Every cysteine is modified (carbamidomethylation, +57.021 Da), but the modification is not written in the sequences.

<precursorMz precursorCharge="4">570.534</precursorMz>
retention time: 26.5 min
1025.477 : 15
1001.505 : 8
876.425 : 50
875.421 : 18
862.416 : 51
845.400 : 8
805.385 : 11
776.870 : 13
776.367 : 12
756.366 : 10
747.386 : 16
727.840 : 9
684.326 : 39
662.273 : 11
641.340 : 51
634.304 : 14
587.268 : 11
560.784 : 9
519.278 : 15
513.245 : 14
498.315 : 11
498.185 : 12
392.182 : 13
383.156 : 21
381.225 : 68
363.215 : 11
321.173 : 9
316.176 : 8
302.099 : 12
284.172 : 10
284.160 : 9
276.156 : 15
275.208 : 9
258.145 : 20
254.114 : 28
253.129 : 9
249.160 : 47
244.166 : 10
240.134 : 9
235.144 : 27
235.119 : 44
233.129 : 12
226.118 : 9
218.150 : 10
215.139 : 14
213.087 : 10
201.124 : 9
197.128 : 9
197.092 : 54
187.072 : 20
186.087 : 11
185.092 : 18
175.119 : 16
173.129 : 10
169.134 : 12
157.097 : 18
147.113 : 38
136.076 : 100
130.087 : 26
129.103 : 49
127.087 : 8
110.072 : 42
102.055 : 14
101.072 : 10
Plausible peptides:
1. ITSLQGQPSPDEEENEHLKK, probability 90%
PTMs: none
Theoretical neutral mass: 2278.1077 Da
Share of listed intensity explained: 22%
Cleavages seen: 6 of 19
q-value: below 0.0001
From protein: Cerebellar degeneration-related protein 2 (CDR2, Q01850)
Taxon: Homo sapiens
Observed mass: 2278.107 Da
Order not fixed by the main ion series: I1-T2, S3-Q7, P10-L18
Fragment ions: 147.113 y1 +K, 275.208 y2 +K, 684.326 y11 2+, 727.840 y12 2+ +S, 776.367 y13 2+ +P, 215.139 b2 +IT, 129.103 y1-H2O, 130.087 y1-NH3, 197.128 b2-H2O, 284.160 b3-H2O, 101.072 imm Q, 102.055 imm E, 110.072 imm H, 776.870 y13 2+ 13C

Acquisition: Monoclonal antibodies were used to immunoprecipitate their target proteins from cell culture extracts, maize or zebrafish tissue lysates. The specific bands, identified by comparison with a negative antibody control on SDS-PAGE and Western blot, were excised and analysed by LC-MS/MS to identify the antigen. Conditions of this sample: material: SDS-PAGE gel band of immunoprecipitate; treatment: immunoprecipitation with monoclonal antibody; extract: antibody pull-down, in-gel digest. The protein sample was treated with trypsin for digestion. Method used for fragmentation: HCD.